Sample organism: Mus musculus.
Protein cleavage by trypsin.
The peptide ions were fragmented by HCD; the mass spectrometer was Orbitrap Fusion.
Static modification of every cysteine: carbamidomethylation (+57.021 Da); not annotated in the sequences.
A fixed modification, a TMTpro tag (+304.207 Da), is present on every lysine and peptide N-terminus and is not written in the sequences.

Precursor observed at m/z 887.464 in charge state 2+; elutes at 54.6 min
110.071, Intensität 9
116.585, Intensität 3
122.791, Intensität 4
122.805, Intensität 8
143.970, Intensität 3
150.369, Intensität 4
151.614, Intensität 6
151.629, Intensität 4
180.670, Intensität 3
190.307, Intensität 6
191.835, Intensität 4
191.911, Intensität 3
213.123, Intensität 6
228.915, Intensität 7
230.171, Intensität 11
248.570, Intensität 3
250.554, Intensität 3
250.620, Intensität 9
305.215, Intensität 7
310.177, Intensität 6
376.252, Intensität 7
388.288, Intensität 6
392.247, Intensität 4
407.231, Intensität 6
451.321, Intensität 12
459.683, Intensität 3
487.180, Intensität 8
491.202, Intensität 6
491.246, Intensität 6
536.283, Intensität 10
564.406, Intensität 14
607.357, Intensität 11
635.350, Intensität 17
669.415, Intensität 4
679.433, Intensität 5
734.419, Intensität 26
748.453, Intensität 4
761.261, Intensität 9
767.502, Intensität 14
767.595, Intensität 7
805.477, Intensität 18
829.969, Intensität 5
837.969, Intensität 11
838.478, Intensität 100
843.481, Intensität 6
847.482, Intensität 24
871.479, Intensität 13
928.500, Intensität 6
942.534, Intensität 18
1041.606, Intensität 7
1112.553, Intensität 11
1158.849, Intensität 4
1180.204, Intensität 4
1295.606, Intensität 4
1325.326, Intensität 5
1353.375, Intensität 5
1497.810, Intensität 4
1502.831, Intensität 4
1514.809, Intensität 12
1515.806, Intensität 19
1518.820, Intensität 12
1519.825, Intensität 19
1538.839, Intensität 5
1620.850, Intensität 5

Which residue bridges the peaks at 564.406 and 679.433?
The step is 115.027; aspartate (D) has residue mass 115.027 and matches it.

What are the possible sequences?
#1 ACVVHGS[+79.9663]DLK - very strong, 99%

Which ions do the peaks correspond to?
imm H: 110.071
tag ion: 305.215
b1: 376.252
y1: 451.321
b2: 536.283
y2: 564.406
a3: 607.357
b3: 635.350
y3: 679.433
b4: 734.419
y4-H3PO4: 748.453
y5-H3PO4: 805.477
prec-H3PO4^2+: 838.478
a5: 843.481
b5: 871.479
b6: 928.500
y6-H3PO4: 942.534
y7-H3PO4: 1041.606
b8-H3PO4: 1112.553